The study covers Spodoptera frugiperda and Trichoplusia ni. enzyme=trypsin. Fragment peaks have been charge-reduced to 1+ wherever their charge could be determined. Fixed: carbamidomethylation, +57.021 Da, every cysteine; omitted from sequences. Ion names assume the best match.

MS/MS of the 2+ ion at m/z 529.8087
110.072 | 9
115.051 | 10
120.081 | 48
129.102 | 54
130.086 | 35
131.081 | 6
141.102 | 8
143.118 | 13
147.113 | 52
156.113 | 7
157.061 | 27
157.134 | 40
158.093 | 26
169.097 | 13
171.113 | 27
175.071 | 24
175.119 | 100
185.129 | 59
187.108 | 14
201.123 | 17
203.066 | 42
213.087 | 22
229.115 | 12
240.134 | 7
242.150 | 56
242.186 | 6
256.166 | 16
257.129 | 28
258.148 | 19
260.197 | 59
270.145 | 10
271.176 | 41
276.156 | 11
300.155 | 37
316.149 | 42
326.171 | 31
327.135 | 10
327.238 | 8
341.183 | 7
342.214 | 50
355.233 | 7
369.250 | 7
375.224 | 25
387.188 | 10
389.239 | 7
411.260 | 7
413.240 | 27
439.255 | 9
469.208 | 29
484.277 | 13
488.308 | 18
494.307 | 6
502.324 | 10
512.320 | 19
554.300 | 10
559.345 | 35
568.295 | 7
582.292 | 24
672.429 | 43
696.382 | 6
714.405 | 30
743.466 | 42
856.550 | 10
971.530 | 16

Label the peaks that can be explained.
ion	m/z
y1	147.113
y2	260.197
y3	375.224
y4	488.308
y5	559.345
y6	672.429
y7	743.466
y8	856.550
b2	203.066
b3	316.149
b4	387.188
y1-H2O	129.102
y1-NH3	130.086
y2-H2O	242.186
a2	175.071
ALA internal	256.166
DLA internal	300.155
LALA internal	369.250
DLAL internal	413.240

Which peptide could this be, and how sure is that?
SDLALALDLK
Match probability: 99%
Not ruled out: none

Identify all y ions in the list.
y1, y2, y3, y4, y5, y6, y7 and y8.

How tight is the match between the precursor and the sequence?
Expected m/z 529.8082; deviation +0.9 ppm.